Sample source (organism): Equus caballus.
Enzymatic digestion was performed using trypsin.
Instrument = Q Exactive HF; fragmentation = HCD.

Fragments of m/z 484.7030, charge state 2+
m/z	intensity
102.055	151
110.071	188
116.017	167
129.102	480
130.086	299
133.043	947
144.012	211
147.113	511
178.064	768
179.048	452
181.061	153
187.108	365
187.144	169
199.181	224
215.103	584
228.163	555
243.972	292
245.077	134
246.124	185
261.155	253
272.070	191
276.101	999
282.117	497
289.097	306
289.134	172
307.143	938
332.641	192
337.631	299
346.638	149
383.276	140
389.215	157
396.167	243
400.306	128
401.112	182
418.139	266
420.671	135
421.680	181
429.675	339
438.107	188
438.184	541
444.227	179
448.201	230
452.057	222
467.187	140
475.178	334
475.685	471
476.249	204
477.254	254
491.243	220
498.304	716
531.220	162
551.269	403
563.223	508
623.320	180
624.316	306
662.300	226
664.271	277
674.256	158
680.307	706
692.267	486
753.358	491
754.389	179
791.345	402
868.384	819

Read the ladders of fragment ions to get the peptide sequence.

Neutral mass 967.391 Da (precursor m/z 484.7030, 2+).

Starting from water plus a proton (19.018), the y series reads from the C-terminus:
y1 147.113: +128.095 = K
y2 307.143: +160.030 = C(+57.02)
y3 438.184: +131.041 = M
y4 551.269: +113.085 = L/I
y5 680.307: +129.038 = E
Gap between the last y ion and the whole peptide (MH+): 288.09 = a gap that could be C(+57.02) + Q

b series, read from the N-terminus, beginning at a proton (1.007):
b2 289.097: +288.090 = a gap that could be C(+57.02) + Q
b3 418.139: +129.042 = E
b4 531.220: +113.081 = L/I
Step from the last b ion to MH+ less water: 419.17 = unidentified residues

These singly charged ions give only part of the sequence: [288.090 Da]ELMC[Carbamidomethyl]K. Any L could be I.

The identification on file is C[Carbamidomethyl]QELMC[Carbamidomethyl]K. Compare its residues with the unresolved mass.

288.090 = C[Carbamidomethyl]Q (calculated 288.089)
Calculated mass 967.393 Da; observed 967.391 Da.

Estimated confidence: 99%
Fragment ions:
ion	m/z
a1	133.043
y2	307.143
y5	680.307
y3	438.184
y1	147.113
y1-H2O	129.102
y4	551.269
y6-NH3	791.345
b2	289.097
y1-NH3	130.086
b3	418.139
y5-H2O	662.300
b2-NH3	272.070
b3-NH3	401.112
y2-H2O	289.134
b4	531.220
immonium E	102.055